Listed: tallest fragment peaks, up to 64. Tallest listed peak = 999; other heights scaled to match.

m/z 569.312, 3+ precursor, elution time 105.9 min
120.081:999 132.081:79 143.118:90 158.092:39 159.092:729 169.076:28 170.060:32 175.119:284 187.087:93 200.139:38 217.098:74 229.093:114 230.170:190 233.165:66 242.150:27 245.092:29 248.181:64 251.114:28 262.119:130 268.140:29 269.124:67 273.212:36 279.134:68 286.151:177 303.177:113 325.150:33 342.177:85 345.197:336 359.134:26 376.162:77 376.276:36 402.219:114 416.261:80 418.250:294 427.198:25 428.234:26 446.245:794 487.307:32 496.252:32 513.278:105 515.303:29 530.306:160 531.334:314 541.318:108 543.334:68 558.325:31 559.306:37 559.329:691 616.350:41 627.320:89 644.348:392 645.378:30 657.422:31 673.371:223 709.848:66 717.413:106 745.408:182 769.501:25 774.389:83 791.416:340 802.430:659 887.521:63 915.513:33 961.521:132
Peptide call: [+229.1629]-DTLWGLFNNLQR - high, 99%
PTMs: a TMT 6/10/11-plex tag on the N-terminus
Formula: C75[13C]4H121N20[15N]O21
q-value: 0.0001
Protein: Mitochondrial antiviral-signaling protein (Mavs, Q8VCF0)
Protein positions: 53-64
Taxon: Mus musculus
Neutral mass: 1704.914 Da
Interpreted peaks:
120.081 Imm-F
158.092 y1-17
159.092 Imm-W
175.119 y1
229.093 int(NN)
230.170 tag ion
242.150 int(LQ)
262.119 int(FN)
286.151 y2-17
303.177 y2
342.177 int(NNL)
345.197 b1
376.162 int(FNN)
416.261 y3
418.250 a2
428.234 b2-18
446.245 b2
513.278 y4-17
530.306 y4
531.334 a3
541.318 b3-18
559.329 b3
627.320 y5-17
644.348 y5
717.413 a4
745.408 b4
774.389 y6-17
791.416 y6
802.430 b5
887.521 a6
915.513 b6
961.521 y8

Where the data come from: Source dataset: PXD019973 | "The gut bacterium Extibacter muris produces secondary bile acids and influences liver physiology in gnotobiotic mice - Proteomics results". Sample source (organism): Mus musculus. Proteins were digested with trypsin. Recorded on Q Exactive HF.